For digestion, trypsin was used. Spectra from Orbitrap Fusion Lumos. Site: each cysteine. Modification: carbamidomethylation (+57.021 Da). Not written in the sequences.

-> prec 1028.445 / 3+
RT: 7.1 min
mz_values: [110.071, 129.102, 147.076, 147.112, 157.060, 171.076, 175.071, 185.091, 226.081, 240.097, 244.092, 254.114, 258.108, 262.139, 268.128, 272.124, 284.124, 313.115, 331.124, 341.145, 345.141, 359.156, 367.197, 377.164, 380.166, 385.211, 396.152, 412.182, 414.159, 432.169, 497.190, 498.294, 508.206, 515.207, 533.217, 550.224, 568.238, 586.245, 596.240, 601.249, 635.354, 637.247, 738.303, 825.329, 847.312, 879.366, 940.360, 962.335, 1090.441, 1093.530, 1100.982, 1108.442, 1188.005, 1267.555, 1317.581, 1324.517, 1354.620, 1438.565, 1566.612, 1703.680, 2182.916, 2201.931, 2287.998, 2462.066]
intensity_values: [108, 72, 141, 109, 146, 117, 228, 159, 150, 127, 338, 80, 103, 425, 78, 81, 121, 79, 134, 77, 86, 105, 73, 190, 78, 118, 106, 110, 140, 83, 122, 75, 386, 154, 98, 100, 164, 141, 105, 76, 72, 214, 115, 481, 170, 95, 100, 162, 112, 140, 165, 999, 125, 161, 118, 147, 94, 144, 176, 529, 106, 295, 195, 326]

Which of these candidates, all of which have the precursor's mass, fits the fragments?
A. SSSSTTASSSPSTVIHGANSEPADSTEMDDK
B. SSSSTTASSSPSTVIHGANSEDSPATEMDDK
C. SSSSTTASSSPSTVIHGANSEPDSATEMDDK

Answer A: SSSSTTASSSPSTVIHGANSEPADSTEMDDK.

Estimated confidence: 0.99
Marked peaks: 110.071 -> imm H, 129.102 -> y1-H2O, 147.076 -> a2, 147.112 -> y1, 157.060 -> b2-H2O, 175.071 -> b2, 185.091 -> internal-SP, 244.092 -> b3-H2O, 254.114 -> internal-SSP-H2O, 262.139 -> y2, 272.124 -> internal-SSP, 284.124 -> internal-PAD, 331.124 -> b4-H2O, 359.156 -> y3-H2O, 377.164 -> y3, 380.166 -> internal-HGAN, 432.169 -> b5-H2O, 497.190 -> y9-H2O++, 498.294 -> internal-PSTVI, 508.206 -> y4, 533.217 -> b6-H2O, 601.249 -> internal-PADSTE, 635.354 -> internal-PSTVIH, 637.247 -> y5, 738.303 -> y6, 825.329 -> y7, 940.360 -> y8, 1090.441 -> y10-H2O, 1100.982 -> y21++, 1108.442 -> y10, 1188.005 -> y23++, 1267.555 -> b14, 1317.581 -> y26++, 1324.517 -> y12, 1438.565 -> y13, 1566.612 -> y15, 1703.680 -> y16, 2287.998 -> y22, 2462.066 -> y24